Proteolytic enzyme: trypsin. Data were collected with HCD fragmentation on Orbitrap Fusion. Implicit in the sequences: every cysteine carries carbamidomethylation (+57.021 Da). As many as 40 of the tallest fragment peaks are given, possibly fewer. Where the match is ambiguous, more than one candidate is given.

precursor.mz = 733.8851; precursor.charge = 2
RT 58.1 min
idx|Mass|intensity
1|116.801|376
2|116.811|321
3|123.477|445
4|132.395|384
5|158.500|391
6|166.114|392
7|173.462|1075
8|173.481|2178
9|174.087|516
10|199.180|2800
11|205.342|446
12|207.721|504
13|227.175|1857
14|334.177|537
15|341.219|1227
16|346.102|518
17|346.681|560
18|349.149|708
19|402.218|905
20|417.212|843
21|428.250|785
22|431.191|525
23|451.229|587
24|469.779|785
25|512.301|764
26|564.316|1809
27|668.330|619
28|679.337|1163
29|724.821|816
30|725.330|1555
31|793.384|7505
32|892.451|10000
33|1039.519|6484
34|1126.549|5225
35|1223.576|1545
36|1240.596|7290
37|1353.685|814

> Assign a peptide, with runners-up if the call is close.
ILNSFVNDIFER (confidence 0.99)

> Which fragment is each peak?
y3 at 451.23 | y4 at 564.32 | y5 at 679.34 | y6 at 793.38 | y7 at 892.45 | y8 at 1039.52 | y9 at 1126.55 | y10 at 1240.60 | y11 at 1353.69 | b2 at 227.18 | b3 at 341.22 | b4 at 428.25 | y10-NH3 at 1223.58 | a2 at 199.18 | internal-SFV at 334.18 | internal-NSF at 349.15